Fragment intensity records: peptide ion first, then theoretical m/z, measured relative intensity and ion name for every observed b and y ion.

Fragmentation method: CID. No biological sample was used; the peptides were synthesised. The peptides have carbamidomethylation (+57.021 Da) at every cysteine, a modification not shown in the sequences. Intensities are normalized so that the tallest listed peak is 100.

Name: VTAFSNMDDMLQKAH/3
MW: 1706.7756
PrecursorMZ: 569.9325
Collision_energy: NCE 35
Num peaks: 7
201.12 4 b2+
421.71 1 y7++
601.77 3 y10++
645.28 7 y11++
718.82 24 y12++
754.34 100 y13++
804.86 21 y14++

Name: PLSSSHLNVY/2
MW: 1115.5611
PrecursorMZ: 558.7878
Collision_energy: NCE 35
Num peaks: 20
182.08 6 y1+
211.14 8 b2+
281.15 7 y2+
298.18 3 b3+
361.70 1 b7++
395.19 2 y3+
410.20 9 y7++
418.72 55 b8++
453.72 1 y8++
468.25 100 b9++
508.28 2 y4+
609.30 5 b6+
645.34 2 y5+
722.38 8 b7+
732.37 2 y6+
819.40 5 y7+
836.43 15 b8+
906.43 24 y8+
935.49 13 b9+
1019.52 2 y9+

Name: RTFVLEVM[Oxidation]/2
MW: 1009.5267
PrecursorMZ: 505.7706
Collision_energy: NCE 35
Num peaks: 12
166.05 41 y1+
258.16 2 b2+
265.12 75 y2+
373.71 3 b6++
394.16 25 y3+
405.22 6 b3+
423.25 11 b7++
606.32 3 y5+
617.38 62 b5+
746.42 93 b6+
753.39 2 y6+
845.49 100 b7+

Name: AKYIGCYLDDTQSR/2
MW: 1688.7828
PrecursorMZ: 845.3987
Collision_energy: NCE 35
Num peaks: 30
262.15 2 y2+
363.20 10 b3+
390.21 2 y3+
476.29 14 b4+
491.26 39 y4+
533.31 5 b5+
579.25 2 y9++
606.28 38 y5+
607.76 9 y10++
650.80 3 b11++
664.30 2 y11++
693.34 9 b6+
714.83 2 b12++
721.31 32 y6+
745.83 12 y12++
758.34 4 b13++
809.88 12 y13++
834.40 25 y7+
856.40 3 b7+
969.49 13 b8+
997.46 29 y8+
1084.51 29 b9+
1157.49 20 y9+
1199.54 26 b10+
1214.51 100 y10+
1300.59 3 b11+
1327.59 34 y11+
1428.65 4 b12+
1490.66 28 y12+
1515.68 5 b13+

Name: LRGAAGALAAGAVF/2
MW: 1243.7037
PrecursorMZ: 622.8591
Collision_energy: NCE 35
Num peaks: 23
265.15 10 y2+
270.19 1 b2+
299.18 3 b7++
391.24 1 b9++
393.21 2 y4+
398.25 4 b4+
426.76 3 b10++
455.27 25 b11++
464.25 4 y5+
469.29 9 b5+
490.79 80 b12++
526.31 15 b6+
535.29 5 y6+
540.32 100 b13++
597.35 6 b7+
648.37 2 y7+
710.43 9 b8+
781.47 15 b9+
847.47 1 y10+
852.51 14 b10+
909.53 5 b11+
980.56 38 b12+
1079.63 2 b13+

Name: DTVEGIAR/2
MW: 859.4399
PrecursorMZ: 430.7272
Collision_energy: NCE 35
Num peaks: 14
175.12 7 y1+
217.08 44 b2+
246.16 27 y2+
316.15 17 b3+
322.69 29 y6++
359.24 10 y3+
373.21 8 y7++
416.26 74 y4+
445.19 30 b4+
502.21 4 b5+
545.30 100 y5+
615.30 40 b6+
644.37 72 y6+
686.34 6 b7+

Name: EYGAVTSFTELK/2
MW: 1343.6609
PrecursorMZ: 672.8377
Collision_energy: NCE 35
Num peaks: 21
260.20 4 y2+
293.11 3 b2+
389.24 6 y3+
413.22 1 y7++
421.17 6 b4+
490.29 9 y4+
498.27 1 y9++
520.24 10 b5+
526.78 3 y10++
608.32 3 y11++
621.29 4 b6+
637.36 14 y5+
724.39 35 y6+
825.44 100 y7+
855.39 2 b8+
924.50 53 y8+
956.44 3 b9+
995.54 4 y9+
1052.56 18 y10+
1085.48 3 b10+
1198.56 3 b11+